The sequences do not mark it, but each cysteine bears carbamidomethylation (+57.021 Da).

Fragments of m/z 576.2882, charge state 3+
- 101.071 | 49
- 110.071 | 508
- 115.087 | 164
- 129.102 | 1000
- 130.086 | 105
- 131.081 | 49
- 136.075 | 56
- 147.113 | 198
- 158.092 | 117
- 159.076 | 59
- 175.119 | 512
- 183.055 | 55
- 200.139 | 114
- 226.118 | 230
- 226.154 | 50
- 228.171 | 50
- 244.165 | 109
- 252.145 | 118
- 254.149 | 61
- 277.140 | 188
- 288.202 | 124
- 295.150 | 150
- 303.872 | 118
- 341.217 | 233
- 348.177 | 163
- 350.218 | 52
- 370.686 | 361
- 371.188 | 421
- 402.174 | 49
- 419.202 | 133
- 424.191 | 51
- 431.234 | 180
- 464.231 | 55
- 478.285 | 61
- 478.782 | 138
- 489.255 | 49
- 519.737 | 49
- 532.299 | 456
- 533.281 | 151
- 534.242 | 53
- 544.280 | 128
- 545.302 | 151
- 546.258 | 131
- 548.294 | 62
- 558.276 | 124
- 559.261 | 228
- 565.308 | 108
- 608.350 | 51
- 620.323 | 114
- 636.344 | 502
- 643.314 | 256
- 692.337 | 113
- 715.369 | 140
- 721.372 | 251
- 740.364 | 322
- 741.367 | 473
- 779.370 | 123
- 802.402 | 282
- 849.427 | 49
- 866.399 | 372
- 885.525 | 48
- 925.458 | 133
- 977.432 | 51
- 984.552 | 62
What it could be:
- VLHSQAPQSSM[Oxidation]QEIR (firm)
PTMs: oxidation on M11
Molecular formula: C71H119N23O25S
Precursor error: -2.3 ppm
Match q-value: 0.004
Protein match: AarF domain-containing protein kinase 1 (ADCK1, Q86TW2)
Taxon: Homo sapiens
Observed mass: 1725.843 Da
Peak assignments: 101.071 [imm. Q]; 110.071 [imm. H]; 158.092 [y_1-NH3]; 175.119 [y_1]; 288.202 [y_2]; 350.218 [b_3]; 371.188 [QEI internal]; 424.191 [HSQA internal]; 431.234 [b_8^2]; 545.302 [y_4]; 546.258 [y_9^2]; 565.308 [b_5]; 608.350 [a_6]; 636.344 [b_6]; 692.337 [y_5]; 715.369 [y_6-CH4SO]; 779.370 [y_6]; 802.402 [y_7-CH4SO]; 866.399 [y_7]; 977.432 [y_8-NH3]

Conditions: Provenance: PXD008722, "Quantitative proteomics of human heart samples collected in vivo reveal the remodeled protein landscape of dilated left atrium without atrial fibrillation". This one is from Homo sapiens. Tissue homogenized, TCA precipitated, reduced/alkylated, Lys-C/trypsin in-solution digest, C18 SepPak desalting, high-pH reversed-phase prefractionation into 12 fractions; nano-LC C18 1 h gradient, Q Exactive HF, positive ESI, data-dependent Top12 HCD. Conditions of this sample: material: right atrium biopsy; clinical group: mitral valve regurgitation; fraction: 2. Proteins were cut into peptides with trypsin. Fragmentation used: HCD.